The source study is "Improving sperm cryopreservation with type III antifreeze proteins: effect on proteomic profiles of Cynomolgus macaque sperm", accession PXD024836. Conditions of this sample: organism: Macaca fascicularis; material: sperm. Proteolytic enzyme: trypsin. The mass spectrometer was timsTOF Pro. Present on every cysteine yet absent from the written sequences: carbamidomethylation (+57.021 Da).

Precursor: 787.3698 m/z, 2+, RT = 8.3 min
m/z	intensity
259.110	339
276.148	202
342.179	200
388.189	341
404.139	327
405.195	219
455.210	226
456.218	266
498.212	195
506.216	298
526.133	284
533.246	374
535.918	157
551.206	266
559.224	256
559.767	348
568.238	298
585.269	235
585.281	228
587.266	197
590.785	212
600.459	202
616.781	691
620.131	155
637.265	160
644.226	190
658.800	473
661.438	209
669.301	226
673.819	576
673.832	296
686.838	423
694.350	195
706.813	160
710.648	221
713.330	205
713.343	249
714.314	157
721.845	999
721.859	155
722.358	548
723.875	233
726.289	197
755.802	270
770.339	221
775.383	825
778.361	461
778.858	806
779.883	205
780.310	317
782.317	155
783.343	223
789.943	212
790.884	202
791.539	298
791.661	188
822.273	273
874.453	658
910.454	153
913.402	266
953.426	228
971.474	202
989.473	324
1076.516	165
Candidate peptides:
1) MPLNEDVNKQEEK (confidence 0.99)
Modifications: none
Molecular formula: C65H108N18O25S
Calculated mass: 1572.7454 Da
Error: -12.9 ppm
Cleavages seen: 11 of 12
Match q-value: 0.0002
Peaks accounted for: [(276.148, "y2"), (342.179, "b3"), (405.195, "y3"), (456.218, "b4"), (533.246, "y4"), (559.767, "y9(2+)"), (568.238, "b5-NH3"), (585.269, "b5"), (585.281, "b10(2+)"), (616.781, "y10(2+)"), (713.343, "y12-NH3(2+)"), (714.314, "b12(2+)"), (721.859, "y12(2+)"), (775.383, "y6"), (778.361, "prec-H2O(2+)"), (778.858, "prec-NH3(2+)"), (782.317, "b7-NH3"), (874.453, "y7"), (913.402, "b8"), (971.474, "y8-H2O"), (989.473, "y8")]